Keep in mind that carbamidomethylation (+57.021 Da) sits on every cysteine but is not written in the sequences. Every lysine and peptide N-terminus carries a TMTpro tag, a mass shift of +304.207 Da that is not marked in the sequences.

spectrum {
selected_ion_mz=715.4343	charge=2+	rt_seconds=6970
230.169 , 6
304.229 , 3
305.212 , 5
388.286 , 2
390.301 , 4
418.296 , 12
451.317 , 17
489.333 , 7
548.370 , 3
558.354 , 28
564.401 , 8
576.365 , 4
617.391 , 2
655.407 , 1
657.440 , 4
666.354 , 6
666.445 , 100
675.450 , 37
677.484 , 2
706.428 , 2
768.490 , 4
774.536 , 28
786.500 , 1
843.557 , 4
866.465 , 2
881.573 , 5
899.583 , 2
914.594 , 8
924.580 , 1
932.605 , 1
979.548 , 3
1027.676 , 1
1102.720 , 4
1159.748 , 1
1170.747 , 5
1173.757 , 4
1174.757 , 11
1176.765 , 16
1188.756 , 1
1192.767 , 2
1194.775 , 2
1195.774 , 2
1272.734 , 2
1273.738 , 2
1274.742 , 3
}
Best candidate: LAS(+79.97)PLLK
Confidence: 0.99
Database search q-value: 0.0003; Precursor neutral mass: 1428.854 Da; Order taken from the database: none
Annotated peaks: 305.212: intact tag, 390.301: a1, 418.296: b1, 451.317: y1, 489.333: b2, 558.354: b3-H3PO4, 564.401: y2, 655.407: b4-H3PO4, 666.445: p-H3PO4++, 677.484: y3, 706.428: p-H2O++, 768.490: b5-H3PO4, 774.536: y4, 843.557: y5-H3PO4, 866.465: b5, 881.573: b6-H3PO4, 914.594: y6-H3PO4, 979.548: b6

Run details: Sample details: fraction: 6. Protease: trypsin. Fragmentation type: HCD.